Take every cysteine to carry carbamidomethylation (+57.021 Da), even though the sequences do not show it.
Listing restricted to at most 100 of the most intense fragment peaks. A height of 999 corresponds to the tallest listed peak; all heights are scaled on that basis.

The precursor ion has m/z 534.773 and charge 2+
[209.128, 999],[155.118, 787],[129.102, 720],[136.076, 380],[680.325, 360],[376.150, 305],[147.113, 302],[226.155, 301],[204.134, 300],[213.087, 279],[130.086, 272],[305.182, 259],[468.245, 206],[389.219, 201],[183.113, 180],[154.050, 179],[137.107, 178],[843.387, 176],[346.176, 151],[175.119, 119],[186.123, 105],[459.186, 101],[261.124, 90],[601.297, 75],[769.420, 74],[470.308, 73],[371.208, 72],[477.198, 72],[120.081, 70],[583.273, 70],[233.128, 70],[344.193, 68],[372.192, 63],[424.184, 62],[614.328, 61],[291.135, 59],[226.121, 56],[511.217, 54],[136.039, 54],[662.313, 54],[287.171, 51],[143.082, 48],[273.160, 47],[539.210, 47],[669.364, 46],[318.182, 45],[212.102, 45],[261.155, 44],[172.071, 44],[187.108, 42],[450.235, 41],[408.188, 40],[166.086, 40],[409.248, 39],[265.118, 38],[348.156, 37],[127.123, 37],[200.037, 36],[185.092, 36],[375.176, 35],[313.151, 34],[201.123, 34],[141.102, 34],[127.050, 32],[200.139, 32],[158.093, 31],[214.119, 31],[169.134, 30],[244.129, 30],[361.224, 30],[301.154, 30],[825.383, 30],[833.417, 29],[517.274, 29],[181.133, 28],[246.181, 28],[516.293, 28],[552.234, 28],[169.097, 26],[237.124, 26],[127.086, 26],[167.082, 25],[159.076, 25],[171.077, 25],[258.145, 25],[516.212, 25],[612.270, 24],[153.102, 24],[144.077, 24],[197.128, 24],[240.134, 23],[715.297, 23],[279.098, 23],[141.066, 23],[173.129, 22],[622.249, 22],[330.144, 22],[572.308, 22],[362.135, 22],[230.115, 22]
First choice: [+26.0157]-AKYPDYTGK
Est. probability: 90%
PTMs: an acetaldehyde adduct on the N-terminus | Explained intensity: 62% | Bond coverage: 7 of 8 | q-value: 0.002 | Species: Treponema denticola | Residues whose order the peaks leave open: A1-K2
Fragment matches: {"147.113": "y_1", "204.134": "y_2", "305.182": "y_3", "468.245": "y_4", "583.273": "y_5", "680.325": "y_6", "843.387": "y_7", "226.155": "b_2", "389.219": "b_3", "601.297": "b_5", "301.154": "b_5++", "129.102": "y_1-H2O", "130.086": "y_1-NH3", "186.123": "y_2-H2O", "187.108": "y_2-NH3", "287.171": "y_3-H2O", "450.235": "y_4-H2O", "662.313": "y_6-H2O", "825.383": "y_7-H2O", "209.128": "b_2-NH3", "371.208": "b_3-H2O", "372.192": "b_3-NH3", "361.224": "a_3", "141.066": "int. TG-H2O", "159.076": "int. TG", "185.092": "int. PD-CO", "213.087": "int. PD", "233.128": "int. YP-CO", "237.124": "int. YT-CO", "261.124": "int. YP", "265.118": "int. YT", "279.098": "int. DY", "376.150": "int. YPD", "477.198": "int. PDYT", "539.210": "int. YPDY", "136.076": "imm Y"}

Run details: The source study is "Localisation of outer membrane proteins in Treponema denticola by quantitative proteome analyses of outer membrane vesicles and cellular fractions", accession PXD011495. Species: Treponema denticola ATCC 35405. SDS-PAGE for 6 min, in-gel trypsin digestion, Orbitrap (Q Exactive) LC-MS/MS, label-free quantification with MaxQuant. Conditions of this sample: strain: ATCC 35405. Proteolytic enzyme: trypsin. The measurements were made on Q Exactive.